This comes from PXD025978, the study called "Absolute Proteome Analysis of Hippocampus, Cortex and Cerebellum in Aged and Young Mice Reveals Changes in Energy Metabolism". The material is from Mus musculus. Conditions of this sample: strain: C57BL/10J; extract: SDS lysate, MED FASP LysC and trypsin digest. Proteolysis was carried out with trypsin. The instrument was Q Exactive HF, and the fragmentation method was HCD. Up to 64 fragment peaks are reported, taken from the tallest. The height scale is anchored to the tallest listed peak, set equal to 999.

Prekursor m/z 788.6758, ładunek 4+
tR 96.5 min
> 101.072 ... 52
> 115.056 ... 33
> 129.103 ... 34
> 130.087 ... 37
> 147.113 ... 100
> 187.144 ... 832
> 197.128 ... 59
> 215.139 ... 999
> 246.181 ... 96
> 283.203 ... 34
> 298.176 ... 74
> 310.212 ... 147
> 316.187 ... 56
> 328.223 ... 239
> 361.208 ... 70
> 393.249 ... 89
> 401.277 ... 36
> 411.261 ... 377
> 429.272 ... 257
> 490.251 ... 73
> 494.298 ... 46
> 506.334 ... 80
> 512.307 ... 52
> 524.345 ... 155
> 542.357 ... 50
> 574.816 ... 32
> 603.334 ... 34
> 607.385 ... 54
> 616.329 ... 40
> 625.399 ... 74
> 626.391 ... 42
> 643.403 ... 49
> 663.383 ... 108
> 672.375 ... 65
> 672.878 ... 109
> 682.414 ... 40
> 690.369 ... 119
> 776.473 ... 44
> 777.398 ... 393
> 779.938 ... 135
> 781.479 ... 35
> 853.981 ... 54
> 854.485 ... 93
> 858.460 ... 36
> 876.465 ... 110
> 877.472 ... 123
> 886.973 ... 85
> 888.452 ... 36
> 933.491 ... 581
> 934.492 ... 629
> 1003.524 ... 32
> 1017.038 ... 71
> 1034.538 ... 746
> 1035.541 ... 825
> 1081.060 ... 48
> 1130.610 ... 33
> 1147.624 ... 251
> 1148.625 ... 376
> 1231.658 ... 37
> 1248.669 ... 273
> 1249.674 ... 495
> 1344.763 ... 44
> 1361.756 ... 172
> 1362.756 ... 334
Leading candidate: TSLVERYVHDRFLVGPYQNTIGAAFVAK
Certainty: likely
Also possible: TLSVERYVHDRFLVGPYQNTIGAAFVAK (long shot)
The peaks leave doubt about the order of one residue pair.
Observed mass: 3150.674 Da
Peak identities, taking the likeliest candidate:
y13^2 690.369
y7 663.383
y1 147.113
b15^2 886.973
b17^2 1017.038
Imm-Q 101.072
b18^2 1081.060
y8 776.473
y1-NH3 130.087
b14^2 858.460
y1-H2O 129.103
Looks chimeric with: TILTLTGVSSLEDVK, 2+, precursor 788.45. Ions: b2 215.139, y2 246.181, b3 328.223, y3 361.208, b4 429.272, y4 490.251, b5 542.357, y5 603.334, b6 643.403, y7 777.398, y8 876.465, y9 933.491, y10 1034.538, y11 1147.624, y12 1248.669, y13 1361.756